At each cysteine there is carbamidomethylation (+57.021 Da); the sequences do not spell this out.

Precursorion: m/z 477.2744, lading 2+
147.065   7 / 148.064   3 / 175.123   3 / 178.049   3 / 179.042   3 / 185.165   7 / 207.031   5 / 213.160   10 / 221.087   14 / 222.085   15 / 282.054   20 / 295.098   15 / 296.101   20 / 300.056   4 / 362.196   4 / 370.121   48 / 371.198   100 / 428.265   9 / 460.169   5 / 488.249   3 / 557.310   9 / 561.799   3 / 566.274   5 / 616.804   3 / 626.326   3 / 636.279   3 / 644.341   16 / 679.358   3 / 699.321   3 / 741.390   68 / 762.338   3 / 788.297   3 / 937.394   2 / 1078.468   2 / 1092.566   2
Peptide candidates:
#1 LVPSEVPGR (prob. 0.99)
Molecular formula: C42H72N12O13 | Calculated mass: 952.5342 Da | Mass error: +0.1 ppm | Explained intensity: 53% | Bond coverage: 4 of 8 | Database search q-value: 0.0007 | Protein match: IZUMO family member 3 (IZUMO3, F1SP77) | Residues: 105-113 | Neutral mass: 952.534 Da | Residues whose order the peaks leave open: L1-V2, V6-R9
Fragment annotation: a(2) 185.165; b(2) 213.160; y(7)-H2O^2 362.196; y(7)^2 371.198; y(4) 428.265; y(5) 557.310; y(6)-H2O 626.326; y(6) 644.341; y(7) 741.390

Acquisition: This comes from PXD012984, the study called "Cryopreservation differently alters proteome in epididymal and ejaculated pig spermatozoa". The biological material was derived from Sus scrofa domesticus. The sample: material: spermatozoa. The enzyme used for digestion was trypsin. Instrument | TripleTOF 5600.